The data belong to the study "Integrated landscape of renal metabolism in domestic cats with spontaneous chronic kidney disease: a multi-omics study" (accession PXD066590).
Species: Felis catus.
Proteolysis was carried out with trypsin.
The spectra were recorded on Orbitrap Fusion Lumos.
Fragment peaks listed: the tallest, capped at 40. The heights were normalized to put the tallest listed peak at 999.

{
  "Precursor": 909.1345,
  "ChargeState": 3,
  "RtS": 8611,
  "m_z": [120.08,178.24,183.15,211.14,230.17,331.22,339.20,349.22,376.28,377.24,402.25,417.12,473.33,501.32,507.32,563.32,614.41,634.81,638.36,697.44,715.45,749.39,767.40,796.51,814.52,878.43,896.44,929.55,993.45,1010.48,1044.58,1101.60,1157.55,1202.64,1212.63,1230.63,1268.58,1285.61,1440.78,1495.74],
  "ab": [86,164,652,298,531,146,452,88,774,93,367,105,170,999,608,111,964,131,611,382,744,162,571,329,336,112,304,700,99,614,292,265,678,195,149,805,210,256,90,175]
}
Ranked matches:
* [TMT6plex]-TAVITVDN[Deamidated]GEPIQFNEEMMK[TMT6plex], 99%
Monoisotopic mass: 2724.3756 Da | Error: +2.2 ppm | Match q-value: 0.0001 | From protein: Aminotransferase class I/classII large domain-containing protein (AADAT, A0ABI7WUK7) | Location: 50-69 | Protein's organism: Felis catus | Order not shown by the fragments: P11-I12
Matched peaks: 501.32 = b3; 614.41 = b4; 1230.63 = b10; 376.28 = y1; 715.45 = b5; 929.55 = b7; 1157.55 = y7; 183.15 = int. PI-CO; 1010.48 = y6; 638.36 = y3; 507.32 = y2; 767.40 = y4; 230.17 = intact tag; 339.20 = int. PIQ; 697.44 = b5-H2O; 402.25 = b2; 814.52 = b6; 796.51 = b6-H2O; 896.44 = y5; 211.14 = int. PI; 1044.58 = b8; 1101.60 = b9; 1285.61 = y8; 1268.58 = y8-NH3; 1202.64 = a10; 1495.74 = y10; 473.33 = a3; 749.39 = y4-H2O; 1212.63 = b10-H2O; 331.22 = b1; 878.43 = y5-H2O; 417.12 = int. DN[Deamidated]GE; 993.45 = y6-NH3; 1440.78 = b12; 120.08 = immonium F